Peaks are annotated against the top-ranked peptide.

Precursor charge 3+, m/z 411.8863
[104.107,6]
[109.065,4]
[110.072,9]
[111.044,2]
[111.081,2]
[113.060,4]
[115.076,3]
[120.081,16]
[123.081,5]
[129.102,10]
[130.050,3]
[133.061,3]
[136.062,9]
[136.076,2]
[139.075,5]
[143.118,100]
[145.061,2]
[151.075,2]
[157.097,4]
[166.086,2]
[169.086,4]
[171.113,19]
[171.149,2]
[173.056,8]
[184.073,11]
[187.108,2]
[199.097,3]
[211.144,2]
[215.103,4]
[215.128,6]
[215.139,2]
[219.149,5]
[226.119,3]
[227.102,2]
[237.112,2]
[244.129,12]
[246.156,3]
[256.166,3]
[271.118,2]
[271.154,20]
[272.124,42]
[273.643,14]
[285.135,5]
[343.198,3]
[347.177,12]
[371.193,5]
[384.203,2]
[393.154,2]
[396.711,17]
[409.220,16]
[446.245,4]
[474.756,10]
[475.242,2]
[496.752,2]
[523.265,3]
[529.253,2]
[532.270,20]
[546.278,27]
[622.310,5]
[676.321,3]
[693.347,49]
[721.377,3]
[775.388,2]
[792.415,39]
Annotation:
y2 +RA	246.16
y3 +Y	409.22
y4 +H	546.28
y4++	273.64
y5 +F	693.35
y5++	347.18
y6 +V	792.42
y6++	396.71
y7++ +V	446.25
y8++ +G	474.76
y9++ +D	532.27
b2 +AV	171.11
y4-NH3	529.25
y5-NH3	676.32
y6-NH3	775.39
y9-H2O++	523.27
a2	143.12
internal GV-CO	129.10
internal DG-CO	145.06
internal GV	157.10
internal DG	173.06
internal VD-CO	187.11
internal VD	215.10
internal GVV	256.17
internal VDG	272.12
internal FH	285.14
internal VDGV	371.19
internal VFH	384.20
immonium H	110.07
immonium F	120.08
immonium Y	136.08
Peptide matches:
1) AVDGVVFHYRA (prob. 0.99)
Modified residues: none
Calculated monoisotopic mass: 1232.6302 Da
Intensity explained: 76%
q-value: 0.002
Protein's organism: Mus musculus
Measured neutral mass: 1232.637 Da
Residues whose order the peaks leave open: A1-V2, R10-A11

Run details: Sample organism: Mus musculus. Conditions of this sample: material: brain; strain: C57BL/KS; genotype: Lepr db/+; health: lean control; time: age 15 weeks. The peptides went into the measurement without being digested by a protease. Fragmentation by HCD.